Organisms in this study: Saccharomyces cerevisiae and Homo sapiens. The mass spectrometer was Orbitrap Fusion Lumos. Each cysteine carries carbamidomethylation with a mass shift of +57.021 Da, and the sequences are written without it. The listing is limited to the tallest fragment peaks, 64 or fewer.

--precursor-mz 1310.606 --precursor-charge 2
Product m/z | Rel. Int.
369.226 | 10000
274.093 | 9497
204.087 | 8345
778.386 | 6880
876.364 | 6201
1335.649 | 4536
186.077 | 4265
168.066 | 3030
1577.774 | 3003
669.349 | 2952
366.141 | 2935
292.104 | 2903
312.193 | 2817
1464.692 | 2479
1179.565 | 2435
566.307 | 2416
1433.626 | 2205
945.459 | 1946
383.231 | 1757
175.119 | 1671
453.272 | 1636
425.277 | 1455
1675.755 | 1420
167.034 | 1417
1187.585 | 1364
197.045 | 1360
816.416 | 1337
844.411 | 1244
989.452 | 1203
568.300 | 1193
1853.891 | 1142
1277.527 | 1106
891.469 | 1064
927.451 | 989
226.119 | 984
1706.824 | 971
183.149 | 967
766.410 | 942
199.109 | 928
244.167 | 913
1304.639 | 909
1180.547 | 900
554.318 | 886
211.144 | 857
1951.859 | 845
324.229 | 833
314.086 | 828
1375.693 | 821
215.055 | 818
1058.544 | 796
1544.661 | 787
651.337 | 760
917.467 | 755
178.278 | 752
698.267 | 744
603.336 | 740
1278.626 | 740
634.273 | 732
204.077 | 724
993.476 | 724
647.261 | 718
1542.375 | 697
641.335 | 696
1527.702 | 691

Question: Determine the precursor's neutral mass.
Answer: 2619.197 Da = 2 × (m/z − 1.00728).

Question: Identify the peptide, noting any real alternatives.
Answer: TPILEDFELEGVCQLPDQS[Phospho]PPR
Conf.: 99%
Other candidates: -

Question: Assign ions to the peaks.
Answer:
175.119,y(1)
183.149,internal PI-CO
199.109,b(2)
211.144,internal PI
312.193,b(3)
324.229,internal PIL
369.226,y(3)
425.277,b(4)
453.272,internal PILE
554.318,b(5)
566.307,y(5)-H3PO4
568.300,internal PILED
647.261,y(5)-NH3
651.337,b(6)-H2O
669.349,b(6)
778.386,y(7)-H3PO4
816.416,b(7)
876.364,y(7)
891.469,y(8)-H3PO4
917.467,a(8)
927.451,b(8)-H2O
945.459,b(8)
989.452,y(8)
1058.544,b(9)
1179.565,y(10)-H3PO4
1187.585,b(10)
1277.527,y(10)
1278.626,y(11)-H3PO4
1335.649,y(12)-H3PO4
1433.626,y(12)
1464.692,y(13)-H3PO4
1544.661,y(13)-H2O
1577.774,y(14)-H3PO4
1675.755,y(14)
1706.824,y(15)-H3PO4
1853.891,y(16)-H3PO4
1951.859,y(16)